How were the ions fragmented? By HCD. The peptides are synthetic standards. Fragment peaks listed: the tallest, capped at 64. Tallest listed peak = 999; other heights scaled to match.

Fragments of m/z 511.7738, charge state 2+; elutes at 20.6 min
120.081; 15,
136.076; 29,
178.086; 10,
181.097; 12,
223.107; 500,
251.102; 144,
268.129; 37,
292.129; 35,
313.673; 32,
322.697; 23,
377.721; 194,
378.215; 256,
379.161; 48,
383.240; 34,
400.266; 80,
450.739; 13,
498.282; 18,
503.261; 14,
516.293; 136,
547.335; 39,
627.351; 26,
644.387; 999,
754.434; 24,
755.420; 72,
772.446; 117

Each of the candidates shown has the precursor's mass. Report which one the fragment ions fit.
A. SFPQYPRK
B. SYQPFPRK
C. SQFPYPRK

B, that is, SYQPFPRK. Matched fragment ions of the b and y series: 1 for A, 7 for B and 1 for C.

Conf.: 99%
Fragment annotation:
400.266 → y3
547.335 → y4
644.387 → y5
322.697 → y5^2
772.446 → y6
251.102 → b2
379.161 → b3
383.240 → y3-17
755.420 → y6-17
378.215 → y6-17^2
223.107 → a2
503.261 → p-17^2
292.129 → int. YQ
498.282 → int. PFPR
120.081 → imm(F)
136.076 → imm(Y)